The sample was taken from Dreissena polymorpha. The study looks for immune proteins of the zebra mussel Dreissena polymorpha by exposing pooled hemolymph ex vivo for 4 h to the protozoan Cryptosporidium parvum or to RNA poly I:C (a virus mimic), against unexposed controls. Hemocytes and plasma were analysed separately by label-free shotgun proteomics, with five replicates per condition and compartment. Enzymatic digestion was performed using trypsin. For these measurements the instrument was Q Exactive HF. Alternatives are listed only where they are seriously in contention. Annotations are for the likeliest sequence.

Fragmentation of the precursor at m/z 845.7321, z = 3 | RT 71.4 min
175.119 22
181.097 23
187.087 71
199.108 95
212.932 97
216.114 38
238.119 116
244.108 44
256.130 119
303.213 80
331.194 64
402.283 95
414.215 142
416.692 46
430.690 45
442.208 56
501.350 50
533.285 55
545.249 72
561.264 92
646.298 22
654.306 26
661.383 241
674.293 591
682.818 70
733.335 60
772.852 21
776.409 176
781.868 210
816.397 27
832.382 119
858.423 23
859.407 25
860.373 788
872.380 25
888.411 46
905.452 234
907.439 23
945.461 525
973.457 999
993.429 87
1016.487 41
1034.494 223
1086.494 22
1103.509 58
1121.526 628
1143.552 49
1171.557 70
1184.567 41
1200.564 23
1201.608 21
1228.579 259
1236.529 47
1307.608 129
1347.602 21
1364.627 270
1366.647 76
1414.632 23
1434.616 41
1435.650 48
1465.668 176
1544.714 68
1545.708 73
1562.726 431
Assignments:
ion	m/z
y2	303.213
y3	402.283
y4	501.350
y5	661.383
y5^2	331.194
y6	776.409
y7	905.452
y8	1034.494
y9	1121.526
y9^2	561.264
y10	1307.608
y10^2	654.306
y11	1364.627
y11^2	682.818
y12	1465.668
y12^2	733.335
y13	1562.726
y13^2	781.868
b4	545.249
b5	674.293
b6	860.373
b6^2	430.690
b7	973.457
b9	1171.557
b10	1228.579
y8-H2O	1016.487
y9-H2O	1103.509
y11-NH3	1347.602
y13-H2O	1544.714
y13-NH3	1545.708
a5	646.298
a6	832.382
a7	945.461
internal PT-H2O	181.097
internal PT	199.108
internal GW-CO	216.114
internal PTG-H2O	238.119
internal GW	244.108
internal PTG	256.130
internal PTGW	442.208
Plausible peptides: {"DRC(+57.02)LEWLPTGWSEEDC(+57.02)VVRK": "99%"}
Formula: C109H167N31O35S2; Precursor mass error: +2.5 ppm; Share of listed intensity explained: 87%; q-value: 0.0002; From protein: C-type lectin domain-containing protein (DPMN_120868, A0A9D4GPR0); Position in protein: 190-209; Species: Dreissena polymorpha; Observed mass: 2534.174 Da